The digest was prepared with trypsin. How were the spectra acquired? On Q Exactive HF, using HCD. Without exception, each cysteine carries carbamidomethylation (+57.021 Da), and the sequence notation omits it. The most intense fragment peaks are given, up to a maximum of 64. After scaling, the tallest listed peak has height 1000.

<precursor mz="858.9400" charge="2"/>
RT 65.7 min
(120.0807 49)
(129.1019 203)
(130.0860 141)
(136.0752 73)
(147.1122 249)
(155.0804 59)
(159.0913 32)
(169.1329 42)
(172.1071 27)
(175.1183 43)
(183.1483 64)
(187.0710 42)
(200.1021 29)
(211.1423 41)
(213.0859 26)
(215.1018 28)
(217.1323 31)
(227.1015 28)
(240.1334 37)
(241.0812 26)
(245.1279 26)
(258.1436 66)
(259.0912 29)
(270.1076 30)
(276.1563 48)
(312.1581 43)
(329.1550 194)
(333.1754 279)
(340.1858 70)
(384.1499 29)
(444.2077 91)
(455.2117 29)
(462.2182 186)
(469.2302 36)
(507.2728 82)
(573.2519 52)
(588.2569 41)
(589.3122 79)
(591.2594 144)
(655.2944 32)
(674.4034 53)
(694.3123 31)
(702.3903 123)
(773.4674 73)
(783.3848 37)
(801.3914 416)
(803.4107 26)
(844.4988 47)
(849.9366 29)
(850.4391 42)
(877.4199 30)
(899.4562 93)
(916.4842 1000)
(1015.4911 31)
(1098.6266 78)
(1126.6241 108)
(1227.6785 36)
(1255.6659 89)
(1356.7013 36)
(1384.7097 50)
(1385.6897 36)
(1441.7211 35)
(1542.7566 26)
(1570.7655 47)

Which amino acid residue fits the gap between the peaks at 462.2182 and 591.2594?
A gap of 129.0412 fits glutamate (E), residue mass 129.0426.

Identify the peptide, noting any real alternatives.
1. RGDFLIVDPIEEGEK	99%

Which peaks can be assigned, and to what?
F immonium = 120.0807 | y1-H2O = 129.1019 | y1-NH3 = 130.0860 | y1 = 147.1122 | internal-PI-CO = 183.1483 | internal-EG = 187.0710 | internal-PI = 211.1423 | internal-DP = 213.0859 | internal-VD = 215.1018 | internal-EE-H2O = 241.0812 | y2-H2O = 258.1436 | internal-EE = 259.0912 | y2 = 276.1563 | b3 = 329.1550 | y3 = 333.1754 | internal-PIE = 340.1858 | y4-H2O = 444.2077 | internal-DPIE = 455.2117 | y4 = 462.2182 | internal-PIEE = 469.2302 | b9(2+) = 507.2728 | y5-H2O = 573.2519 | b5 = 589.3122 | y5 = 591.2594 | internal-PIEEGE = 655.2944 | b6 = 702.3903 | y7-H2O = 783.3848 | y7 = 801.3914 | p-H2O(2+) = 849.9366 | p-H2O(2+) iso1 = 850.4391 | b8-NH3 = 899.4562 | b8 = 916.4842 | y9 = 1015.4911 | a10 = 1098.6266 | b10 = 1126.6241 | b11 = 1255.6659 | a12 = 1356.7013 | b12 = 1384.7097 | b13 = 1441.7211 | y14-H2O = 1542.7566 | b14 = 1570.7655